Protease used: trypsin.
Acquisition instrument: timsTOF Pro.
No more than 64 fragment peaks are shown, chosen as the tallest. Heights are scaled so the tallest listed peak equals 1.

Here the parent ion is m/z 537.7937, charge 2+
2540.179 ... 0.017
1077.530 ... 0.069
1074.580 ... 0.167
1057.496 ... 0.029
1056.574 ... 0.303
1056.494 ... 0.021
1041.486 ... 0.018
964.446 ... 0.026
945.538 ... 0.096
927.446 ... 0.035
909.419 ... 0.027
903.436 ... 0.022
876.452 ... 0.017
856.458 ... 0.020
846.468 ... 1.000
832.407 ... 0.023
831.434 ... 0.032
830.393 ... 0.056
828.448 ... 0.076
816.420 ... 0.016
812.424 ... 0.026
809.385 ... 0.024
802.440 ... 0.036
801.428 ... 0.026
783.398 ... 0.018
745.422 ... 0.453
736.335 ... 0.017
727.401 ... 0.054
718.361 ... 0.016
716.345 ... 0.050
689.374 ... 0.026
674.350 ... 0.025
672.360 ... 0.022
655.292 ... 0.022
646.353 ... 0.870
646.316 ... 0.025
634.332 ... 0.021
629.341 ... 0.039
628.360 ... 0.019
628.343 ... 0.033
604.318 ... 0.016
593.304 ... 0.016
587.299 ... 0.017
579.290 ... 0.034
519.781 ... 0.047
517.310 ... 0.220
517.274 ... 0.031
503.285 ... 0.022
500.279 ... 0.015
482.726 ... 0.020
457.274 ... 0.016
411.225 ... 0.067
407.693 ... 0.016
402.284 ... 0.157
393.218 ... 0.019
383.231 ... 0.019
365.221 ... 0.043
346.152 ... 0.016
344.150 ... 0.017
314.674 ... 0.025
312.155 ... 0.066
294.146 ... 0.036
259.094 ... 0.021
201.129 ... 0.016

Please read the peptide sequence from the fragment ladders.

The precursor has m/z 537.7937 and charge 2+, which gives a neutral mass of 1073.573 Da.

y ions in order from the C-terminus, measured from water plus a proton (19.018):
y? 402.284: +383.266 = an unassigned stretch
y? 517.310: +115.026 = D
y? 646.353: +129.043 = E
y? 745.422: +99.069 = V
y? 846.468: +101.046 = T
y? 945.538: +99.070 = V
Between the last y ion and the whole peptide (MH+): 129.04 = E

So far the sequence reads EVTVED<gap 383.266>, with masses in place of the unread parts.

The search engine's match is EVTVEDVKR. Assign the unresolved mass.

383.266: VKR, 383.264 by calculation
Its calculated mass is 1073.572 Da, and the precursor gives 1073.573.

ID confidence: 99%
Ions assigned:
* 402.284 = y3
* 517.310 = y4
* 646.353 = y5
* 745.422 = y6
* 846.468 = y7
* 945.538 = y8
* 500.279 = y4-17
* 628.343 = y5-18
* 314.674 = y5-18(2+)
* 312.155 = b3-18
* 411.225 = b4-18
* 655.292 = b6-18
* 1074.580 = prec